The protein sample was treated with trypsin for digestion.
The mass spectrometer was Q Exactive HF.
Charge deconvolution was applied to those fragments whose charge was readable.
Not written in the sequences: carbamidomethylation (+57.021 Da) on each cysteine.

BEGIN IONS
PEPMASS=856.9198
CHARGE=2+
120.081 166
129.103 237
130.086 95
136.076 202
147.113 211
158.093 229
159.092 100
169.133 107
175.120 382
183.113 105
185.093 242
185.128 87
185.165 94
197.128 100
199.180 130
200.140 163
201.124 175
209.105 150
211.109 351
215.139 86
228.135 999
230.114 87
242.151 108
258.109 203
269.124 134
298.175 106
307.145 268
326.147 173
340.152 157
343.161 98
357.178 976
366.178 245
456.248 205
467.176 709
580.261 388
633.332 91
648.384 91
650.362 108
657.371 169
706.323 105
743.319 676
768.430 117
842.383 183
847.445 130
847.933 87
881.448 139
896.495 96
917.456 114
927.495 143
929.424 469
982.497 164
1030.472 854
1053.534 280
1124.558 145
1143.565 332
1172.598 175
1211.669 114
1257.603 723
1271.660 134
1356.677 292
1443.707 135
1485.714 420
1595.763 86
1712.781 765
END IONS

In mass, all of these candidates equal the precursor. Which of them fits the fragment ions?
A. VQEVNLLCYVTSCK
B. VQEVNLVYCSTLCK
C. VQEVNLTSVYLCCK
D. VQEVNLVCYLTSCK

C, that is, VQEVNLTSVYLCCK. For the b and y ions, the match counts are 10 for A, 10 for B, 14 for C and 10 for D.

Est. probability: 99%
Interpreted peaks: 228.135: b2, 357.178: b3, 1030.472: y8, 1257.603: y10, 467.176: y3, 743.319: y5, 929.424: y7, 1485.714: y12, 580.261: y4, 211.109: b2-NH3, 1143.565: y9, 1356.677: y11, 307.145: y2, 129.103: y1-H2O, 147.113: y1, 456.248: b4, 258.109: int(QE), 136.076: imm(Y), 200.140: a2, 340.152: b3-NH3, 197.128: int(LT-H2O), 343.161: int(EVN), 130.086: y1-NH3, 230.114: int(QE-CO), 215.139: int(LT), 1595.763: y13-H2O